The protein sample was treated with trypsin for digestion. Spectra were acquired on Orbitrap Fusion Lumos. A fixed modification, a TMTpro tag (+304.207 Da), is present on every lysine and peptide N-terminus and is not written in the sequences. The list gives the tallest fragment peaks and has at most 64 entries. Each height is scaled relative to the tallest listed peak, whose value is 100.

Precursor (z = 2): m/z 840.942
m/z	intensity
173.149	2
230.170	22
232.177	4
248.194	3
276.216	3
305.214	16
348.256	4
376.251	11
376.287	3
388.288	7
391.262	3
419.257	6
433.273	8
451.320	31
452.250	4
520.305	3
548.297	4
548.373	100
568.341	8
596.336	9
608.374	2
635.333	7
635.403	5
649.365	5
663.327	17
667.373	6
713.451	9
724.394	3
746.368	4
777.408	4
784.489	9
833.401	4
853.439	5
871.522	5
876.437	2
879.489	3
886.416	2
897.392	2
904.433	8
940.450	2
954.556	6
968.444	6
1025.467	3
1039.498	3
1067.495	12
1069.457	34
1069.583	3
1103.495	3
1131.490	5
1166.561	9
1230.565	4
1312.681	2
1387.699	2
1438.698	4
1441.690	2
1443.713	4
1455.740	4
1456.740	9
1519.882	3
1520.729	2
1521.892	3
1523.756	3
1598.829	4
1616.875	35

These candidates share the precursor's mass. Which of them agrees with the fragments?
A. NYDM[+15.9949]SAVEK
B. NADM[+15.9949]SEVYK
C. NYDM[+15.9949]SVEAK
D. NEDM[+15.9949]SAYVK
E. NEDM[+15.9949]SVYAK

D, NEDM[+15.9949]SAYVK.

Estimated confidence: secure
Interpreted peaks: cleaved tag 305.214, a1 391.262, b1 419.257, y1 451.320, a2 520.305, b2 548.297, a3 635.333, b3 663.327, y3 713.451, b4-CH4SO 746.368, y4 784.489, b5-CH4SO 833.401, y5 871.522, b5 897.392, b6-CH4SO 904.433, y6-CH4SO 954.556, b7-CH4SO 1067.495, y7-CH4SO 1069.583, a7 1103.495, b7 1131.490, b8-CH4SO 1166.561, b8 1230.565